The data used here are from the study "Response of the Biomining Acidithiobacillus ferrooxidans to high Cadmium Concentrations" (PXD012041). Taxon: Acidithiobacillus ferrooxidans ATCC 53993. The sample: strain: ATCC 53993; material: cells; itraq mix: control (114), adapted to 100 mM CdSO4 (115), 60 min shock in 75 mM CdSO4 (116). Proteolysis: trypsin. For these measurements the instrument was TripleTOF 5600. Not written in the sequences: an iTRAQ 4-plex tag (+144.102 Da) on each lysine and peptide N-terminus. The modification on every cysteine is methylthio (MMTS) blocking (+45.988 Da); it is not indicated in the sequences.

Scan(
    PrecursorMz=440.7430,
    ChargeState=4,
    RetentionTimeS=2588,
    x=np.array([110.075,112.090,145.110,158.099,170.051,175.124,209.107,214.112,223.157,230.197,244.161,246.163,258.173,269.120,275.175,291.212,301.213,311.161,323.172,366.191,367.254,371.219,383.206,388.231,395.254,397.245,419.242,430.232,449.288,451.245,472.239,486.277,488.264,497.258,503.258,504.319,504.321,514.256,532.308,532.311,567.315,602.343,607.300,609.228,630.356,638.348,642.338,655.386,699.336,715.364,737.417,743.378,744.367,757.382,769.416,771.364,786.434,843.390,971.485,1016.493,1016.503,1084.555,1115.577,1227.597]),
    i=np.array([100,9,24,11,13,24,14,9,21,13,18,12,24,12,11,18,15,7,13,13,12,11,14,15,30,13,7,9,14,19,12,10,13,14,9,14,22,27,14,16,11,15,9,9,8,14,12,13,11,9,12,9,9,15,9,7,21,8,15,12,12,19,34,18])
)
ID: LHHLVDDKMHAR - 0.99
Modifications: only the fixed ones
Mass error: -7.2 ppm
Bond coverage: 6 of 11
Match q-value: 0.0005
Stretches of unproven order: L1-H2, D7-K8, M9-R12
Peak labels: y8 = 1115.577 | b2 = 395.254 | y4 = 514.256 | cleaved tag = 145.110 | y6^2 = 451.245 | b3 = 532.311 | a3 = 504.319 | a1 = 230.197 | y3-NH3 = 366.191 | a2 = 367.254 | y7 = 1016.503 | y11-NH3^2 = 743.378 | int(DDK) = 503.258